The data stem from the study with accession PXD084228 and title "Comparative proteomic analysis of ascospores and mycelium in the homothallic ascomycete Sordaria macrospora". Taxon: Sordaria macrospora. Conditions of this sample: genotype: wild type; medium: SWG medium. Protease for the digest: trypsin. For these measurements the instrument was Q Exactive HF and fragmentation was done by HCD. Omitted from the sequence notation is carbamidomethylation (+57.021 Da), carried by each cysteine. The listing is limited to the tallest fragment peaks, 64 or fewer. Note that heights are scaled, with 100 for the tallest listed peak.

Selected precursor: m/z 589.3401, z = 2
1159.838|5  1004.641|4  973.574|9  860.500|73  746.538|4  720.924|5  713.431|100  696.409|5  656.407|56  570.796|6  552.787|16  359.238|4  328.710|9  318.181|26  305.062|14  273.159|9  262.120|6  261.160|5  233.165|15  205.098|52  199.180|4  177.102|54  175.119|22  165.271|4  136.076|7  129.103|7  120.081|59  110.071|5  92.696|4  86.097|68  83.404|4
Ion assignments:
713.431 y7
860.500 y8
86.097 imm(L/I)
120.081 imm(F)
656.407 y6
177.102 a2
205.098 b2
318.181 b3
175.119 y1
233.165 int. FL-CO
973.574 y9
328.710 y6 2+
261.160 int. FL
696.409 y7-NH3
359.238 y3
Suggested sequence: GFLFGPSLALR (confidence 0.99)
Theoretical neutral mass: 1176.6655 Da | Precursor mass error: +0.1 ppm | Bonds covered: 6 of 10 | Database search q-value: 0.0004 | Protein: adenine phosphoribosyltransferase (SMACR_04987, A0A8S8ZF45) | Location: 113-123 | Organism: Sordaria macrospora | Residues whose order the peaks leave open: G1-F2, P6-L8, A9-L10